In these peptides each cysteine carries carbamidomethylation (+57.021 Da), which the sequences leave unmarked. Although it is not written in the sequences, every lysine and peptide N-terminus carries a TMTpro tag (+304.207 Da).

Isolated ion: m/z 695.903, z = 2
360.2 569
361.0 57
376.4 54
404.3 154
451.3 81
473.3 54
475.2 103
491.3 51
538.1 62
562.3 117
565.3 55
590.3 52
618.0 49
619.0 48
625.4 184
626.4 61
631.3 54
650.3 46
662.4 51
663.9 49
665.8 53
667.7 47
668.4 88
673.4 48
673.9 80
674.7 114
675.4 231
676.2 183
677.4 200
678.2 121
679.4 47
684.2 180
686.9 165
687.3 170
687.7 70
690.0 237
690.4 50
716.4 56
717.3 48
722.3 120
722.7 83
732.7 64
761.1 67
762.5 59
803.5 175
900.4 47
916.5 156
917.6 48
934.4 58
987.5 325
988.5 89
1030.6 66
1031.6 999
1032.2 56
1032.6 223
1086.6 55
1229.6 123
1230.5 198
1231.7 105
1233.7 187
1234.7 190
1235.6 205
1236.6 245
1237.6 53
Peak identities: {"y4": 360.2, "y5": 475.2, "y7": 716.4, "y9": 900.4, "y10": 987.5, "b1": 404.3, "b2": 491.3, "b3": 562.3, "b4": 675.4, "b5": 803.5, "b6": 916.5, "b7": 1031.6, "b2-H2O": 473.3, "a1": 376.4, "prec-H2O 2+": 686.9, "b6 M+1": 917.6, "y10 M+1": 988.5}
Likeliest peptide: VSAIQIDGAGR [high, 99%]
PTMs: only the fixed ones
Molecular formula: C53[13C]7H104N16[15N]2O19
Bond coverage: 7 of 10
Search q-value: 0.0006
Protein's organism: Macaca mulatta

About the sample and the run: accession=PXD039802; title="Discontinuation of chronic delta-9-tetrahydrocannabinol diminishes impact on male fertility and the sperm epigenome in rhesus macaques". The sample is from Macaca mulatta. Seminal fluid proteins digested on S-Trap micro with trypsin, labelled with TMTpro 18-plex in two plexes with pooled references; 2D reversed-phase fractionation (20 fractions), 140-min LC, Orbitrap Fusion SPS-MS3. The sample was digested using trypsin. Acquisition instrument: Orbitrap Fusion. Fragment tolerance: 0.5 m/z.